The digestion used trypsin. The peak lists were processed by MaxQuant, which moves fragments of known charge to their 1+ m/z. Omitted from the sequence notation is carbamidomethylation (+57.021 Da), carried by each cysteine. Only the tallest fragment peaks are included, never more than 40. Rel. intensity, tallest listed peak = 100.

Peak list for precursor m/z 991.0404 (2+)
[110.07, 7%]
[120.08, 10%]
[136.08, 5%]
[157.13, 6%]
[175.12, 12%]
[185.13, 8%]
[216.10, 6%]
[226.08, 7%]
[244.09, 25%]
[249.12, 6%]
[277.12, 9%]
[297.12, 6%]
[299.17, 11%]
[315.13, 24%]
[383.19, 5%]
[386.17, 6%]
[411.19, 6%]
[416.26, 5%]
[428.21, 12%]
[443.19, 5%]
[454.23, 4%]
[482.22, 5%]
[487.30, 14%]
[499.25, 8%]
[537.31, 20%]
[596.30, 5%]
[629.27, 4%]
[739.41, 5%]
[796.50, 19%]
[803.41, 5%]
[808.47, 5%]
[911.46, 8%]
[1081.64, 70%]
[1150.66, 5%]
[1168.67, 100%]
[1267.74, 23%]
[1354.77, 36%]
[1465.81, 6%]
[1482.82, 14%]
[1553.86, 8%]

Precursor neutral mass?
Neutral mass = 2 × (m/z − 1.00728) = 1980.066 Da.

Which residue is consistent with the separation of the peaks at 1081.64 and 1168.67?
For a gap of 87.03, the match is serine (S), with residue mass 87.03.

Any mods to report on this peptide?
No, none to report.

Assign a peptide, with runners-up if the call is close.
AINEAQSVSPSTPLVALQR (confident, 99%)

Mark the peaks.
157.13 (a2); 175.12 (y1); 185.13 (b2); 216.10 (int. QS); 226.08 (int. NE-H2O); 244.09 (int. NE); 297.12 (int. NEA-H2O); 299.17 (b3); 315.13 (int. NEA); 383.19 (int. PSTP); 411.19 (b4-NH3); 416.26 (y3); 428.21 (b4); 443.19 (int. NEAQ); 482.22 (b5-NH3); 487.30 (y4); 499.25 (b5); 796.50 (y7); 1081.64 (y10); 1150.66 (y11-H2O); 1168.67 (y11); 1267.74 (y12); 1354.77 (y13); 1465.81 (y14-NH3); 1482.82 (y14); 1553.86 (y15)

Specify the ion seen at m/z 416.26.
The ion y3 gives the peak at m/z 416.26; it corresponds to the last 3 residues (LQR), charge 1+.

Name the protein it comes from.
Coatomer subunit epsilon (LOC118273993, A0A9R0EBI3, Spodoptera frugiperda), residues 26 to 44.